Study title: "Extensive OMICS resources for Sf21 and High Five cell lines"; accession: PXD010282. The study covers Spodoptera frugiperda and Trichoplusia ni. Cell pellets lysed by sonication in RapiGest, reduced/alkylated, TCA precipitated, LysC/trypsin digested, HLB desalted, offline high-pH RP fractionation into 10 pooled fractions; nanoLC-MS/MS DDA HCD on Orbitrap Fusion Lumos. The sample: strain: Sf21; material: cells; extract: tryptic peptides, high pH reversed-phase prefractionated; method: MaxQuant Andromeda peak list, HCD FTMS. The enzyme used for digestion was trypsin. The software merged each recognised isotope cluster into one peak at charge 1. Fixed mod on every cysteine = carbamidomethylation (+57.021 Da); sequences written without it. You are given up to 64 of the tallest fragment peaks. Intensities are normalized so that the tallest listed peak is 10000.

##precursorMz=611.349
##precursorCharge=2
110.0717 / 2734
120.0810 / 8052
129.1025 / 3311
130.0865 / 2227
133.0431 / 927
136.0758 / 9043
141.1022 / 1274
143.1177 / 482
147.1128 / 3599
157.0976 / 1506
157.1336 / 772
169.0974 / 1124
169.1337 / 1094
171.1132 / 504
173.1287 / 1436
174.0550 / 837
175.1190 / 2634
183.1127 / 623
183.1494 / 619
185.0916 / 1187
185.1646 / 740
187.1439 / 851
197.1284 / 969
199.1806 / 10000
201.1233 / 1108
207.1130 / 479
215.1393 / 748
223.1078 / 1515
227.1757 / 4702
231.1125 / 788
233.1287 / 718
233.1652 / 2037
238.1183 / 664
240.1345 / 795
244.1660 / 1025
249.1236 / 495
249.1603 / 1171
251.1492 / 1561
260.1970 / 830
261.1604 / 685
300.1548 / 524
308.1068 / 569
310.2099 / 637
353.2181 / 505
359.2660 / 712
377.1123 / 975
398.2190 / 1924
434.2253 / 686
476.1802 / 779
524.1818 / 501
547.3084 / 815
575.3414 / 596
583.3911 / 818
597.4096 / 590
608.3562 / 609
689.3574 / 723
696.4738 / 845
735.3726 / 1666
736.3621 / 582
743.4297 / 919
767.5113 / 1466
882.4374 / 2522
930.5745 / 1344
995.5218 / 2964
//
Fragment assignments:
  120.0810 F immonium
  129.1025 y1-H2O
  130.0865 y1-NH3
  133.0431 C(cam) immonium
  147.1128 y1
  199.1806 a2
  227.1757 b2
  260.1970 y2
  359.2660 y3
  377.1123 internal CSE
  476.1802 internal CSEV
  524.1818 internal FCSE
  575.3414 y5
  735.3726 y6
  882.4374 y7
  995.5218 y8
Best candidate: LILFCSEVLK
Conf.: 0.99
Mods: only the fixed ones | Formula: C57H96N12O15S | Calculated mass: 1220.6839 Da | Matched intensity: 44% | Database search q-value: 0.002 | Measured neutral mass: 1220.683 Da | Order taken from the database: S6-E7